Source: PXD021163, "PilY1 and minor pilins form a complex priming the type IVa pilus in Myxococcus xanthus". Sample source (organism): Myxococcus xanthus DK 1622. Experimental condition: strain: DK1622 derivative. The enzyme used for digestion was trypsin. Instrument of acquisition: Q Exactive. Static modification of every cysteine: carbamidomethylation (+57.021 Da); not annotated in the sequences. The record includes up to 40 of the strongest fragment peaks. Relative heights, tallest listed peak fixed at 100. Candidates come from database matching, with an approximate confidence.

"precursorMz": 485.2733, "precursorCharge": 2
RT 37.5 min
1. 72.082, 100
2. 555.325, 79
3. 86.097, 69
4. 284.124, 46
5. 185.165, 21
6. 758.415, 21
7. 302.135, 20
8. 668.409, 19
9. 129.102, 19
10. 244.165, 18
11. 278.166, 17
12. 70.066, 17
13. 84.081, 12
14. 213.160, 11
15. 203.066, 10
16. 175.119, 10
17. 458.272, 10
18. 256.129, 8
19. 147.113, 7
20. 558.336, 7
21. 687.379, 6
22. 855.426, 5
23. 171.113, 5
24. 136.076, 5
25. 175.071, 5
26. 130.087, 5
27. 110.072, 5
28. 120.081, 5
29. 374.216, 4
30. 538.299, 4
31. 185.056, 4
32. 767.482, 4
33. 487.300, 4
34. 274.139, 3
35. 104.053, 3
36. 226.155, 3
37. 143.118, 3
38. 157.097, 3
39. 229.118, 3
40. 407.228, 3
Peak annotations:
  175.119 y1 +R
  458.272 y4 +PSV
  555.325 y5 +P
  278.166 y5++
  668.409 y6 +L
  767.482 y7 +V
  203.066 b2 +DS
  302.135 b3 +V
  538.299 y5-NH3
  185.056 b2-H2O
  284.124 b3-H2O
  175.071 a2
  274.139 a3
  185.165 internal-VL-CO
  213.160 internal-VL
  70.066 immonium P
  72.082 immonium V
  86.097 immonium L/I
Best candidate: DSVLPPSVR
Chance of being right: 99%
PTMs: none
Elemental formula: C42H72N12O14
Calculated mass: 968.5291 Da
Mass error: +3.0 ppm
Explained intensity: 75%
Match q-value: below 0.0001
Measured neutral mass: 968.532 Da
Residues the ladder does not order: D1-S2, P6-V8